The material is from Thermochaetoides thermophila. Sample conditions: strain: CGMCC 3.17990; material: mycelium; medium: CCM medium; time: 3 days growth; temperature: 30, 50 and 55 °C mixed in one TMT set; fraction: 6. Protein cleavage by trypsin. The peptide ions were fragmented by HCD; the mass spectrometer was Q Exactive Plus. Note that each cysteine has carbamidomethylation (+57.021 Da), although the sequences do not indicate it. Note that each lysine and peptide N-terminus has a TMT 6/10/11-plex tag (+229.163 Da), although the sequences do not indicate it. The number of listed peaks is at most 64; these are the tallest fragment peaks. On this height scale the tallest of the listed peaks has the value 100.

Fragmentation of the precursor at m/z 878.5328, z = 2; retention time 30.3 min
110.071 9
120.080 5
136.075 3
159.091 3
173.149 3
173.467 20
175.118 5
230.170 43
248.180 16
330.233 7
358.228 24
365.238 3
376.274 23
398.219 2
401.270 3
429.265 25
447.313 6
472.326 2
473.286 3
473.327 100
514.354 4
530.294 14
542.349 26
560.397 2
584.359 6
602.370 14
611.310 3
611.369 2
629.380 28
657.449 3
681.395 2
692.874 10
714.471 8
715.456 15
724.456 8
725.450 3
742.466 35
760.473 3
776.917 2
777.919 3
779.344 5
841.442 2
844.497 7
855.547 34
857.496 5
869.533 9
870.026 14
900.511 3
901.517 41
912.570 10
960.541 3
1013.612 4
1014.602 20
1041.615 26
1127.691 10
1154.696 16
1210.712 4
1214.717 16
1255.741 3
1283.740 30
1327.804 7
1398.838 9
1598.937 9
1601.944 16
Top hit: QALSLIGEIEPK (prob. 99%)
PTMs: only the fixed ones
Molecular formula: C74[13C]8H140N16[15N]2O23
Calculated monoisotopic mass: 1755.0548 Da
Share of listed intensity explained: 78%
Cleavages seen: 11 of 11
From protein: Pentafunctional AROM polypeptide (CTHT_0008860, G0S061)
Location: 1280-1291
Species: Chaetomium thermophilum
Fragment assignments:
mz,ion
230.17,intact tag
330.23,a1+
358.23,b1+
376.27,y1+
401.27,a2+
429.27,b2+
473.33,y2+
514.35,a3+
542.35,b3+
584.36,y3-H2O+
602.37,y3+
611.37,b4-H2O+
629.38,b4+
714.47,a5+
715.46,y4+
724.46,b5-H2O+
742.47,b5+
844.50,y5+
855.55,b6+
869.53,precursor-H2O++
870.03,precursor-NH3++
901.52,y6+
912.57,b7+
1013.61,a8+
1014.60,y7+
1041.62,b8+
1127.69,y8+
1154.70,b9+
1214.72,y9+
1255.74,a10+
1283.74,b10+
1327.80,y10+
1398.84,y11+